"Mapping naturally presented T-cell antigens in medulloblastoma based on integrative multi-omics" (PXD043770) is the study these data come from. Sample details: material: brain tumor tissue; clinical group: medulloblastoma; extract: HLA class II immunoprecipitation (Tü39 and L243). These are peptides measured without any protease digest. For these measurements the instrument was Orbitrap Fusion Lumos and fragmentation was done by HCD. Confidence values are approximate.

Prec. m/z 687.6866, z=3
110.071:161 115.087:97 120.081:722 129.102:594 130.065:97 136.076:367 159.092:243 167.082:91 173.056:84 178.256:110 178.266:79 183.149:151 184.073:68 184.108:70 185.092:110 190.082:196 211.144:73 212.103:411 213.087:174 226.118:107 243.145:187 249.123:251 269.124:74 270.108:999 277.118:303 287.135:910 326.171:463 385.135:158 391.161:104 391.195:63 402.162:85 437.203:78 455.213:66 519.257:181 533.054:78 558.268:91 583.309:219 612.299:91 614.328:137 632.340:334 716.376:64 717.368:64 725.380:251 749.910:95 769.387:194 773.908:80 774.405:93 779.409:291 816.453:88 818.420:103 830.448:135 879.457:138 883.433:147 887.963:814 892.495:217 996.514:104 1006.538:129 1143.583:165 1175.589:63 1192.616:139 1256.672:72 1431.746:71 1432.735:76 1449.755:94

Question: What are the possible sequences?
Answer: FENKIFLNWKEPLDPNG
Estimated confidence: 99%

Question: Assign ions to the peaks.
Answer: 120.081 = Imm-F | 159.092 = Imm-W | 173.056 = y2-NH3 | 183.149 = internal-PL-CO | 184.108 = internal-PN-CO | 185.092 = internal-DP-CO | 190.082 = y2 | 211.144 = internal-PL | 212.103 = internal-PN | 213.087 = internal-DP | 243.145 = internal-NK | 249.123 = a2 | 269.124 = y3-H2O | 270.108 = y3-NH3 | 277.118 = b2 | 287.135 = y3 | 326.171 = internal-PLD | 385.135 = y4-NH3 | 391.161 = b3 | 402.162 = y4 | 455.213 = internal-EPLD | 519.257 = b4 | 558.268 = internal-NWKE | 612.299 = y6 | 614.328 = b5-H2O | 632.340 = b5 | 716.376 = b11-H2O++ | 725.380 = b11++ | 773.908 = b12++ | 774.405 = b12++ M+1 | 779.409 = b6 | 830.448 = b13++ | 887.963 = b14++ | 892.495 = b7 | 1006.538 = b8 | 1175.589 = b9-NH3 | 1192.616 = b9 | 1431.746 = b11-H2O | 1432.735 = b11-NH3 | 1449.755 = b11

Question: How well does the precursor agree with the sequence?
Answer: The m/z should be 687.6862 in theory, so the error is +0.6 ppm.

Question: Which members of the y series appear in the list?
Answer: y2, y3, y4 and y6.

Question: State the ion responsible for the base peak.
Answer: The signal at m/z 270.108 corresponds to y3-NH3, namely the last 3 residues (PNG), charge 1+ after loss of ammonia.